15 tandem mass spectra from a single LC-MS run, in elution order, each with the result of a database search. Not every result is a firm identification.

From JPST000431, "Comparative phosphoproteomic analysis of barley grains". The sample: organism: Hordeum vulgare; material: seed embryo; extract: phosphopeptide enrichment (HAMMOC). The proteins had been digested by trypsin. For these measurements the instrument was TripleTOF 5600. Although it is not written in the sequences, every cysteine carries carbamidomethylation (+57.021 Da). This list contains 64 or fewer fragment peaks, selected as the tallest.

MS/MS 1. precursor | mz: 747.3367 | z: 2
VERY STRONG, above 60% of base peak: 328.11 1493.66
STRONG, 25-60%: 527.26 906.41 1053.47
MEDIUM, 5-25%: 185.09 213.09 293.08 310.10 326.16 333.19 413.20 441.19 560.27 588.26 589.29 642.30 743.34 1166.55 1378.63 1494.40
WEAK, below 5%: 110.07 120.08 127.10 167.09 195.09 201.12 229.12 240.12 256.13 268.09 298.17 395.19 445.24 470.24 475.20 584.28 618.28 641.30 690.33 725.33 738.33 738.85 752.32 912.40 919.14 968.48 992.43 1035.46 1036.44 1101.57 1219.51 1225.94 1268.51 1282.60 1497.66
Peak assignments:
ion	m/z
y3	333.19
y4	470.24
y5	527.26
y6	642.30
y7	743.34
y8	906.41
y9	1053.47
y10	1166.55
y11^2	641.30
y12	1378.63
b2	213.09
b3	328.11
b4	441.19
b5	588.26
y7-H2O	725.33
y9-H2O	1035.46
y9-NH3	1036.44
b3-H2O	310.10
a2	185.09
a4	413.20
prec-H2O^2	738.33
prec	1493.66
GH internal	195.09
imm. H	110.07
imm. F	120.08
Assignment: DPDIFYTDGHGTR
How sure: 99%
Formula: C65H92N18O23
Theoretical neutral mass: 1492.6583 Da
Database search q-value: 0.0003
Precursor neutral mass: 1492.659 Da

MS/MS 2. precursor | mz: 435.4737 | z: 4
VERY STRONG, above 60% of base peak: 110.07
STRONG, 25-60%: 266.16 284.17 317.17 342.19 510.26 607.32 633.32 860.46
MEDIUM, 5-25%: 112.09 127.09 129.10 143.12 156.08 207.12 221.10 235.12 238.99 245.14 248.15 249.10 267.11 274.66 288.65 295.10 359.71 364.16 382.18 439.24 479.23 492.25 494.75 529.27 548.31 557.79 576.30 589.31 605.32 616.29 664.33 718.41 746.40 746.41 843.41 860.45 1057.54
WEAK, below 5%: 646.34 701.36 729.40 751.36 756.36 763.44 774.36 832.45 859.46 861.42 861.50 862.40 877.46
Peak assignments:
ion	m/z
y2	284.17
y4	510.26
y5	607.32
y6	664.33
y7	751.36
b3	342.19
b4	439.24
b5	576.30
b5^2	288.65
b6	633.32
b6^2	317.17
b7	746.41
b8	860.45
b9^2	494.75
y1-H2O	129.10
y2-H2O	266.16
y4-H2O	492.25
y5-H2O	589.31
y6-H2O	646.34
y8-H2O	861.42
y8-NH3	862.40
b6-NH3	616.29
b8-NH3	843.41
b10-H2O	1057.54
b10-H2O^2	529.27
a5	548.31
a6	605.32
a7	718.41
PH-CO internal	207.12
PH internal	235.12
EH-H2O internal	249.10
EH internal	267.11
PEH internal	364.16
imm. H	110.07
imm. R-NH3	112.09
Assignment: NARPHGINQSGPPEHK
How sure: 99%
Formula: C73H115N27O23
Theoretical neutral mass: 1737.8659 Da
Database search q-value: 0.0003
Precursor neutral mass: 1737.866 Da

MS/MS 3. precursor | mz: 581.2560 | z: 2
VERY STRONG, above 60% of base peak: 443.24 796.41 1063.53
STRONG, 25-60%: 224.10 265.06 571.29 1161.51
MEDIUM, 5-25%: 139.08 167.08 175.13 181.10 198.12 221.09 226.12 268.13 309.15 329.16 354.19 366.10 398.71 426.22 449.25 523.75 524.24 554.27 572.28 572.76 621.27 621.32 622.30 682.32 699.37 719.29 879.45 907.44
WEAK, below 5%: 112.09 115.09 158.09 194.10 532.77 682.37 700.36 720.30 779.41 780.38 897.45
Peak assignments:
ion	m/z
y4	443.24
y5	571.29
y7	796.41
y7^2	398.71
y8	897.45
b2	265.06
b6	719.29
y1-NH3	158.09
y3-NH3	329.16
y4-NH3	426.22
y5-NH3	554.27
y6-NH3	682.32
y8-H2O	879.45
b2-H3PO4	167.08
b3-H3PO4	268.13
PQ-CO internal	198.12
PQ internal	226.12
PQQPGN internal	622.30
imm. R-NH3	112.09
Assignment: S[+79.9663]PTPQQPGNR
How sure: 90%
Formula: C44H73N16O19P
Theoretical neutral mass: 1160.4976 Da
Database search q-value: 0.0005
Precursor neutral mass: 1160.497 Da

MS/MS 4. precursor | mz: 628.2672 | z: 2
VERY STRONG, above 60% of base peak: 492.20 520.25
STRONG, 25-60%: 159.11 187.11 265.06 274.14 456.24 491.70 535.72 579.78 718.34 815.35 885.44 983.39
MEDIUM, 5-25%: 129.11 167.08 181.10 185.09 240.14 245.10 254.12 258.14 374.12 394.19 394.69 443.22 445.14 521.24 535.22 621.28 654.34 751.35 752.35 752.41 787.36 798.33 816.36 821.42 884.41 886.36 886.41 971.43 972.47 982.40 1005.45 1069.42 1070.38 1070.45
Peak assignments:
ion	m/z
y4	520.25
y6	718.34
y8	982.40
y8^2	491.70
y9	1069.42
y9^2	535.22
b2	187.11
b3	274.14
y2-H2O	258.14
y4-CH4SO	456.24
y6-CH4SO	654.34
y7-H3PO4	787.36
y7-H3PO4^2	394.19
y8-H3PO4	884.41
y9-H3PO4	971.43
b8-H2O	815.35
a2	159.11
SP internal	185.09
PS[+79.9663] internal	265.06
Assignment: SVSPS[+79.9663]PTPM[+15.9949]EK
How sure: 98%
Formula: C49H83N12O22PS
Theoretical neutral mass: 1254.5203 Da
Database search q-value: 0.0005
Precursor neutral mass: 1254.520 Da

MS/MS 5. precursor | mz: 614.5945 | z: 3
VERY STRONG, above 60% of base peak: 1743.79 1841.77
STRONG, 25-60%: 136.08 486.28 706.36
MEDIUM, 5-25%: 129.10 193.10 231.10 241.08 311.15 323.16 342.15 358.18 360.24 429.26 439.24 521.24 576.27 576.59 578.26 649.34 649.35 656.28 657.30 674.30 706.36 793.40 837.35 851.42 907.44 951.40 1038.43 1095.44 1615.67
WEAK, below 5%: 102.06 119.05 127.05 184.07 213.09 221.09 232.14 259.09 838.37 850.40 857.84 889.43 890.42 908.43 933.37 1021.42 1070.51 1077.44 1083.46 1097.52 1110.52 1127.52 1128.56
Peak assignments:
ion	m/z
y3	360.24
b6	674.30
b7	837.35
b9	951.40
b10	1038.43
b11	1095.44
y1-H2O	129.10
y4-H3PO4	429.26
y5-H3PO4	486.28
y6-H3PO4	649.34
y7-H3PO4	706.36
y8-H3PO4	793.40
y9-H3PO4	850.40
y10-H3PO4	907.44
y11-H3PO4	1070.51
y12-H3PO4	1127.52
y16-H3PO4	1615.67
b6-H2O	656.28
b10-NH3	1021.42
b11-H2O	1077.44
imm. Y	136.08
Assignment: KTEEEGYGGSGYGS[+79.9663]GRK
How sure: 99%
Formula: C73H113N22O32P
Theoretical neutral mass: 1840.7629 Da
Precursor neutral mass: 1840.762 Da

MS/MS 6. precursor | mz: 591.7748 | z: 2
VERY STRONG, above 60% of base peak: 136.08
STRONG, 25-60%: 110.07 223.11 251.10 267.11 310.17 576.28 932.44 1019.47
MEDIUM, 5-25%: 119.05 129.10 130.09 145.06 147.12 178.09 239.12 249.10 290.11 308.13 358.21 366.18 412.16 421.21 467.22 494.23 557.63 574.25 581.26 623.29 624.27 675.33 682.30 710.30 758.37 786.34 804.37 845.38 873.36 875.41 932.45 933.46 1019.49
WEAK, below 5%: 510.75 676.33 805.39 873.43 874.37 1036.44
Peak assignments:
ion	m/z
y2	310.17
y4	576.28
y5	675.33
y7	875.41
y8	932.45
y9	1019.47
b2	251.10
b3	308.13
b8	873.36
b9	1036.44
y1-H2O	129.10
y3-H2O	421.21
b3-H2O	290.11
a2	223.11
EVH internal	366.18
imm. H	110.07
imm. Y	136.08
Assignment: YSGAEVHEYK
How sure: 99%
Formula: C53H75N13O18
Theoretical neutral mass: 1181.5353 Da
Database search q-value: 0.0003
Precursor neutral mass: 1181.535 Da

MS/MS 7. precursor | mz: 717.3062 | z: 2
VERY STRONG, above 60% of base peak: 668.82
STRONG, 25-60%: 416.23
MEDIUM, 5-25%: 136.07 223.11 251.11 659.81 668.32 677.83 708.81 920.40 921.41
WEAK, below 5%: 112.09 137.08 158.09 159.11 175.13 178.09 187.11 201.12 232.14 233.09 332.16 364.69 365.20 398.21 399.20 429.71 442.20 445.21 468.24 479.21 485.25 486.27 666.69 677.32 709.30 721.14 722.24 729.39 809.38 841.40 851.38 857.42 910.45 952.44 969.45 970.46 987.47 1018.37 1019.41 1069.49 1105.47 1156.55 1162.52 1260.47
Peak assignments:
ion	m/z
y2	232.14
y4	416.23
b2	251.11
b4	479.21
b7	851.38
b8	1018.37
y1-NH3	158.09
y4-H2O	398.21
y4-NH3	399.20
y5-H3PO4	485.25
y7-H3PO4^2	364.69
y8-H3PO4	857.42
b2-H2O	233.09
b3-H2O	332.16
b8-H3PO4	920.40
a2	223.11
prec-H3PO4^2	668.32
imm. Y	136.07
imm. Y 13C	137.08
Assignment: YSVEESRS[+79.9663]PSGR
How sure: 98%
Formula: C55H89N18O25P
Theoretical neutral mass: 1432.5984 Da
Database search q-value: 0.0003
Precursor neutral mass: 1432.598 Da

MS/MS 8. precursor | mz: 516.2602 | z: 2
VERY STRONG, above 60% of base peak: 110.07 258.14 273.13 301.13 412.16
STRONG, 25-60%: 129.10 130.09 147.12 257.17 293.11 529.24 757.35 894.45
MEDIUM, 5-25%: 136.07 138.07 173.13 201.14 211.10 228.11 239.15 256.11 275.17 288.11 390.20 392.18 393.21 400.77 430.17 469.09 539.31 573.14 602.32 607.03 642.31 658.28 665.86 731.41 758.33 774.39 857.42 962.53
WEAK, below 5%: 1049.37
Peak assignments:
ion	m/z
y2	275.17
y3	390.20
y6	731.41
y7	894.45
b2	301.13
b3	430.17
b4	529.24
b6	757.35
y1-H2O	129.10
y2-NH3	258.14
b3-H2O	412.16
a2	273.13
YE internal	293.11
YEV internal	392.18
imm. H	110.07
imm. Y	136.07
Assignment: HYEVLDQK
How sure: 99%
Formula: C46H70N12O15
Theoretical neutral mass: 1030.5084 Da
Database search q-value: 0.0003
Precursor neutral mass: 1030.506 Da

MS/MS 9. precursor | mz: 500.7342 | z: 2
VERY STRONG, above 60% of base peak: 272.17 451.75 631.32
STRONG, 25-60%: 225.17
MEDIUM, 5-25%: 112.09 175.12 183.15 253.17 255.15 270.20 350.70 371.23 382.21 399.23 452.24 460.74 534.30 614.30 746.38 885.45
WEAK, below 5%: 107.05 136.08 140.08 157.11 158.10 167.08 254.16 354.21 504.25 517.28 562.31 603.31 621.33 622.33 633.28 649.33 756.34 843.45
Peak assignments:
ion	m/z
y1	175.12
y2	272.17
b2	270.20
b3	399.23
y2-H2O	254.16
y2-NH3	255.15
y4-H3PO4	504.25
y6-H3PO4	746.38
b2-NH3	253.17
b3-NH3	382.21
b5-H3PO4	631.32
a3	371.23
prec-H3PO4^2	451.75
imm. R-NH3	112.09
imm. Y	136.08
Assignment: RLEYS[+79.9663]PR
How sure: 95%
Formula: C40H66N13O15P
Theoretical neutral mass: 999.4539 Da
Precursor neutral mass: 999.454 Da

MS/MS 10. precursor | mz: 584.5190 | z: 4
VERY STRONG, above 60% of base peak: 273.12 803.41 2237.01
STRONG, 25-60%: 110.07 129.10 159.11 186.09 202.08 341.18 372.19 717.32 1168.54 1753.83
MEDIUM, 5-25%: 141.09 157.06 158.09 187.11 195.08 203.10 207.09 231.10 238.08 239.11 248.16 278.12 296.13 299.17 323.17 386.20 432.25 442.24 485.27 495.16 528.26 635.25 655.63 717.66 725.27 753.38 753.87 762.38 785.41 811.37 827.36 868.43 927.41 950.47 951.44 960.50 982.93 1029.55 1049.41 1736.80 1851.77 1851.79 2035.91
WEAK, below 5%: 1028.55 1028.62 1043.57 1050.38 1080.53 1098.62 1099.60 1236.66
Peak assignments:
ion	m/z
y2	248.16
y4	442.24
y7	803.41
y9	1028.55
b2	187.11
b4	372.19
b5	485.27
y7-H2O	785.41
a2	159.11
SNA internal	273.12
NAI internal	299.17
imm. H	110.07
Assignment: VSNAITEGCAHS[+79.9663]PKPTYGHTK
How sure: 80%
Alternative assignments: VSNAIT[+79.9663]EGCAHSPKPTYGHTK, 5%
Positional isomers that this scan does not fully resolve.
Precursor neutral mass: 2334.047 Da

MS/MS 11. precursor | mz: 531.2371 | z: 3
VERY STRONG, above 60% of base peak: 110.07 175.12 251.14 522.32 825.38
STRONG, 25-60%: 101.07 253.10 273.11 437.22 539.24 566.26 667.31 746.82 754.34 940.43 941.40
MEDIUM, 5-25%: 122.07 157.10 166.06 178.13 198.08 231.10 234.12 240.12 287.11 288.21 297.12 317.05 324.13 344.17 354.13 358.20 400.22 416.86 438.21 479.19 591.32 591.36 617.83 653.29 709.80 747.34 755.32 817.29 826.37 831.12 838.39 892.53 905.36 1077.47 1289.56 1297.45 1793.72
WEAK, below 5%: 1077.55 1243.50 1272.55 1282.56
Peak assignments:
ion	m/z
y1	175.12
y3	437.22
y4	566.26
y5	667.31
y6	754.34
y7	825.38
y9	1077.47
y9^2	539.24
y13^2	746.82
b2	157.10
y11-H2O	1289.56
y12-NH3^2	709.80
HDA internal	324.13
imm. H	110.07
Assignment: VGQETHDASTEFDR
How sure: 99%
Formula: C65H98N20O27
Theoretical neutral mass: 1590.6910 Da
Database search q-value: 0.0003
Precursor neutral mass: 1590.689 Da

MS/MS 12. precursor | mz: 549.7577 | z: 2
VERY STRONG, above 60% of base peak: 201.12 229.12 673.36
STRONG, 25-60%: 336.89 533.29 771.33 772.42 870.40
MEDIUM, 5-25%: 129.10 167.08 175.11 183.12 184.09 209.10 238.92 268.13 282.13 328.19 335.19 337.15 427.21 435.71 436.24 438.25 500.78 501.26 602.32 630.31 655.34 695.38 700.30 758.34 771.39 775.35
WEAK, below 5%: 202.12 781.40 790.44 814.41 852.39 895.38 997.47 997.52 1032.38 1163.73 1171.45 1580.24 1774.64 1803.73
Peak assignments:
ion	m/z
y3	335.19
y4	436.24
y5	533.29
y6	700.30
y7	771.33
y8	870.40
b2	229.12
b3	328.19
y1-H2O	129.10
y6-H3PO4	602.32
y7-H3PO4	673.36
y8-H3PO4	772.42
y8-H2O	852.39
a2	201.12
prec-H3PO4^2	500.78
Assignment: DLVAS[+79.9663]PTSTK
How sure: 99%
Formula: C43H76N11O20P
Theoretical neutral mass: 1097.5006 Da
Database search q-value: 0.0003
Precursor neutral mass: 1097.501 Da

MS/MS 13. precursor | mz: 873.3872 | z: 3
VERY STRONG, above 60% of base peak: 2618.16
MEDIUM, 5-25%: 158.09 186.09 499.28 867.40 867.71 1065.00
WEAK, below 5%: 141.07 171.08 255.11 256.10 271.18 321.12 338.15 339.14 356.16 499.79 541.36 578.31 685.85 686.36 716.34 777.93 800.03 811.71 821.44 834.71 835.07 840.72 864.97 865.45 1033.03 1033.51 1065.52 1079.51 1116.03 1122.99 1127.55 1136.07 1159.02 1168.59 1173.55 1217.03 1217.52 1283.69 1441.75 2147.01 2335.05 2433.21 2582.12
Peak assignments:
ion	m/z
y4	541.36
y4^2	271.18
y9^2	499.28
y11^2	578.31
y12	1283.69
y13^2	685.85
y14	1441.75
y15^2	777.93
y16^2	821.44
y21^2	1122.99
y23^2	1217.03
b2	186.09
y21-H3PO4	2147.01
y23-H3PO4	2335.05
b3-H2O	255.11
b4-H2O	356.16
b24-H3PO4^2	1173.55
a2	158.09
prec-H3PO4^3	840.72
prec-H2O^3	867.40
prec-NH3^3	867.71
prec	2618.16
Assignment: NASTSS[+79.9663]DM[+15.9949]SSLASQGTPSNSAPLRR
How sure: 35%
Alternative assignments: NASTS[+79.9663]SDM[+15.9949]SSLASQGTPSNSAPLRR, 25%; NASTSSDM[+15.9949]S[+79.9663]SLASQGTPSNSAPLRR, 20%
Positional isomers that this scan does not fully resolve.
Precursor neutral mass: 2617.140 Da

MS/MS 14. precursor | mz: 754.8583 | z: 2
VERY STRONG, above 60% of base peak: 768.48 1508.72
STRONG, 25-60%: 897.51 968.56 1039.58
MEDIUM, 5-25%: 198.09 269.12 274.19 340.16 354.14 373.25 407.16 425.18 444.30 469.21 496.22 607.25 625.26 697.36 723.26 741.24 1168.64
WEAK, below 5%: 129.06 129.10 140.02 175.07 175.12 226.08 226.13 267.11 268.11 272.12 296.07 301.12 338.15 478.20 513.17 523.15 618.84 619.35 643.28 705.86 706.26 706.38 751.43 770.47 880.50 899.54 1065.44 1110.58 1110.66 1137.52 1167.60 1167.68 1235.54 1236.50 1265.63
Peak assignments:
ion	m/z
y1	175.12
y2	274.19
y3	373.25
y4	444.30
y7	768.48
y8	897.51
y9	968.56
y10	1039.58
b2	175.07
b8	741.24
b11	1065.44
b13	1235.54
y7-NH3	751.43
y8-NH3	880.50
y13-H3PO4^2	618.84
b4-H3PO4	301.12
b6-H2O	523.15
b8-H3PO4	643.28
prec-H3PO4^2	705.86
prec	1508.72
GA internal	129.06
AAE internal	272.12
Assignment: SSS[+79.9663]GAAAEPQVAVVR
How sure: 98%
Formula: C59H102N19O25P
Theoretical neutral mass: 1507.7032 Da
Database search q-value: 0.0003
Precursor neutral mass: 1507.702 Da

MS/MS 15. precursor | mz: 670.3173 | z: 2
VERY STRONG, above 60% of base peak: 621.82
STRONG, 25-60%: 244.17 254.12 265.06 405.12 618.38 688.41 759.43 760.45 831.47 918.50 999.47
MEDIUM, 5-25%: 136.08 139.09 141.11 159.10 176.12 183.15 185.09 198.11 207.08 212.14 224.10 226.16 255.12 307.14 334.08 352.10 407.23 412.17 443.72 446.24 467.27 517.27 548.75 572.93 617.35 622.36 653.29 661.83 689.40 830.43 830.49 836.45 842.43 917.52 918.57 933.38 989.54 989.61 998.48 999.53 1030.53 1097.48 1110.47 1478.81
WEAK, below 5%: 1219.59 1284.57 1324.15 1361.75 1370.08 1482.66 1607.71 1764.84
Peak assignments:
ion	m/z
y2	244.17
y3	407.23
y6	688.41
y7	759.43
y8	830.49
y9	917.52
b2	265.06
b3	352.10
y2-H2O	226.16
b3-H3PO4	254.12
b3-H2O	334.08
b4-H2O	405.12
b11-H3PO4	998.48
imm. Y	136.08
Assignment: S[+79.9663]PSASAAAPLYPK
How sure: 85%
Alternative assignments: SPS[+79.9663]ASAAAPLYPK, 10%
Positional isomers that this scan does not fully resolve.
Formula: C57H91N14O21P
Theoretical neutral mass: 1338.6221 Da
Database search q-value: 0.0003
Precursor neutral mass: 1338.620 Da